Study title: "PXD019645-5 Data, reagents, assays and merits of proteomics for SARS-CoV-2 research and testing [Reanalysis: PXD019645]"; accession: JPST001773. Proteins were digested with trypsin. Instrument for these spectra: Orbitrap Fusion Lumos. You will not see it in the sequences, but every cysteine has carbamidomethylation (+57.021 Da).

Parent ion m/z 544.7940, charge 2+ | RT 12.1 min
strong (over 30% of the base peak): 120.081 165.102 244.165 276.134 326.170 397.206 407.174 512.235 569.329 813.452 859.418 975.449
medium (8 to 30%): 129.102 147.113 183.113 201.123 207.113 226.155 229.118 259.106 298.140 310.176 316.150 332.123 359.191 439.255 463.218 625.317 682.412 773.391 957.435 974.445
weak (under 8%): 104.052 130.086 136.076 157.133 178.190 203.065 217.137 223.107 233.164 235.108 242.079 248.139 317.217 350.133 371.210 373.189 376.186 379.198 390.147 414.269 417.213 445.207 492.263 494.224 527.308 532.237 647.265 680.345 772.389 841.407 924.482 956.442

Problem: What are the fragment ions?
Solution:
147.113,y(1)
244.165,y(2)
359.191,y(3)
569.329,y(5)
682.412,y(6)
813.452,y(7)
276.134,b(2)
407.174,b(3)
129.102,y(1)-H2O
130.086,y(1)-NH3
226.155,y(2)-H2O
259.106,b(2)-NH3
390.147,b(3)-NH3
248.139,a(2)
201.123,int(LD-CO)
229.118,int(LD)
326.170,int(PLD)
373.189,int(QMI)
439.255,int(IPLD)
104.052,M immonium
120.081,F immonium

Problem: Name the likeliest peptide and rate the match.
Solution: {"FQMIPLDPK": 0.99}

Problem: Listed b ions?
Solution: b2 and b3.

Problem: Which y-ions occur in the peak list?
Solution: y1, y2, y3, y5, y6 and y7.

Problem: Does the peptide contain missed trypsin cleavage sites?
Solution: No.

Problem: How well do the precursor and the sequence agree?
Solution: The error is -0.1 ppm, given a calculated m/z of 544.7941.